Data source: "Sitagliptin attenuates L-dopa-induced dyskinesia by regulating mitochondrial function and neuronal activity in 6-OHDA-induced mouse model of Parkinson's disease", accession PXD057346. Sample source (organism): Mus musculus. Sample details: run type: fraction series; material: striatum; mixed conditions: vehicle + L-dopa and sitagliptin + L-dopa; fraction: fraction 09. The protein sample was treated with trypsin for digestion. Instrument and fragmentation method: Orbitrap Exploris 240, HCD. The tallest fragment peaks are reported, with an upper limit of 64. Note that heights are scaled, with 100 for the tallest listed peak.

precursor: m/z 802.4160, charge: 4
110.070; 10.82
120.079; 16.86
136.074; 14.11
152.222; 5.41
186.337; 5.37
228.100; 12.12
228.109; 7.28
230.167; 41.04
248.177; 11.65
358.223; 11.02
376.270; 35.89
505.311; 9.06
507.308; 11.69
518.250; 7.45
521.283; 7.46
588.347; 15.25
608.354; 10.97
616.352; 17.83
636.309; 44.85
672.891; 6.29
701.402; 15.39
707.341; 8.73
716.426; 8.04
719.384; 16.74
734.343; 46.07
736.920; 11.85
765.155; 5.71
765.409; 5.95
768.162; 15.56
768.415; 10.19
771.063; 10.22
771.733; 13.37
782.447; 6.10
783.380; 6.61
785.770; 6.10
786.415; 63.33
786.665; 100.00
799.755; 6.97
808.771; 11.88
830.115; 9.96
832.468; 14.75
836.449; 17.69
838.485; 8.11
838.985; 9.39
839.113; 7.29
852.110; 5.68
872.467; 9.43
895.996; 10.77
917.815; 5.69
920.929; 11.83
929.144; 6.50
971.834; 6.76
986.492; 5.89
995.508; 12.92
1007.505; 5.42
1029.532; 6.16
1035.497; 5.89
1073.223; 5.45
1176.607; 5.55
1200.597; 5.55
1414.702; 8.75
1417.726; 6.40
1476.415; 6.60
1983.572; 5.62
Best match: (tmt)-QYDAGRDGFIDLMELK(tmt)LM(ox)MEK(tmt) (confidence 50%) / (tmt)-QYDAGRDGFIDLMELK(tmt)LMM(ox)EK(tmt) (confidence 45%)
Positional isomers that this scan does not fully resolve.
Protein's organism: Mus musculus
Interpreted peaks (first sequence):
ion	m/z
y1	376.270
y2	505.311
y4	783.380
b1	358.223
b2	521.283
b3	636.309
b4	707.341
b7	1035.497
b7^2+	518.250
b11^2+	734.343
b14^2+	920.929
b16^3+	771.063
b17^3+	808.771
y4-64	719.384
y5-64	832.468
p-64^4+	786.415
imm(F)	120.079
imm(Y)	136.074
whole tag	230.167
p-64^4+ isotope	786.665